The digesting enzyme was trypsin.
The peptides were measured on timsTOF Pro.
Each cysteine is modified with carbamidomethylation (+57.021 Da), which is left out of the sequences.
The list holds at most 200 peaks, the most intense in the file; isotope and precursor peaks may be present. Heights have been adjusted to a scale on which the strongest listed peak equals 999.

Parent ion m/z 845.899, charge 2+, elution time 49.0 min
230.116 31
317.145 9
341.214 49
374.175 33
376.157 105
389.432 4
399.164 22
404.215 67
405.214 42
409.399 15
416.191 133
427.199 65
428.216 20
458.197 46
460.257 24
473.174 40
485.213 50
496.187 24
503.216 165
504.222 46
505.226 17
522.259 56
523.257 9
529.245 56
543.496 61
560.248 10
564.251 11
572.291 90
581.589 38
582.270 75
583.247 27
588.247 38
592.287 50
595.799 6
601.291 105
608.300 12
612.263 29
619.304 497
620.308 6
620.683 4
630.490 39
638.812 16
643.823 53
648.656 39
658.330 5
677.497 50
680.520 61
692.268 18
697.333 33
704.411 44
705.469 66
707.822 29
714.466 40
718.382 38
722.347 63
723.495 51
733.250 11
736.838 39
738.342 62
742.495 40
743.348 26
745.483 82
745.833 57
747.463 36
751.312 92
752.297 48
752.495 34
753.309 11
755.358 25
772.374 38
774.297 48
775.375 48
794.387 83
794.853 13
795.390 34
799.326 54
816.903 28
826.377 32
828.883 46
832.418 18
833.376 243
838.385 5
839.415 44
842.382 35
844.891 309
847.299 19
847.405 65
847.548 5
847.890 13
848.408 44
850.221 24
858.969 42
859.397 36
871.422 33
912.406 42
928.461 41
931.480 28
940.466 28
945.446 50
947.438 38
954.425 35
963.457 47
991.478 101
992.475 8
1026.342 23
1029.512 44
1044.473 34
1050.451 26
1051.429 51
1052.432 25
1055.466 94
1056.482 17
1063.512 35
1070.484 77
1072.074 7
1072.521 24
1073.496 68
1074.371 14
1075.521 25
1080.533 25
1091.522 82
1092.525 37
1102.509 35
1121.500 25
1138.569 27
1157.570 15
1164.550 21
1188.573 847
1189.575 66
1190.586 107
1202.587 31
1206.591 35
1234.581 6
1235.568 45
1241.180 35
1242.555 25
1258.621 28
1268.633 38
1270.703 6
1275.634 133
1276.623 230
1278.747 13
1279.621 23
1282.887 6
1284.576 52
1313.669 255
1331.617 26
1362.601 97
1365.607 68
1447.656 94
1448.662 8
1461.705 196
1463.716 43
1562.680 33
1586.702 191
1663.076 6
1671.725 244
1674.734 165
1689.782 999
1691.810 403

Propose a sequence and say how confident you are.
  TQWSPTGTNVPDYPK	99%

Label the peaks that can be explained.
522.259 [y4], 619.304 [y5], 718.382 [y6], 832.418 [y7], 1091.522 [y10], 1188.573 [y11], 1275.634 [y12], 1461.705 [y13], 230.116 [b2], 416.191 [b3], 503.216 [b4], 859.397 [b8], 1072.521 [b10], 1284.576 [b12], 1447.656 [b13], 601.291 [y5-H2O], 1258.621 [y12-NH3], 722.347 [y13-H2O^2], 399.164 [b3-NH3], 485.213 [b4-H2O], 582.270 [b5-H2O], 583.247 [b5-NH3], 842.382 [b8-NH3], 1055.466 [b10-NH3], 504.222 [b4 M+1], 505.226 [b4 M+2], 620.308 [y5 M+1], 1092.525 [y10 M+1], 1189.575 [y11 M+1], 1448.662 [b13 M+1]

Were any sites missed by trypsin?
Zero missed sites.

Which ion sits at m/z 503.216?
m/z 503.216 = b4; the first 4 residues (TQWS), charge 1+.

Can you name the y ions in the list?
y4, y5, y6, y7, y10, y11, y12 and y13.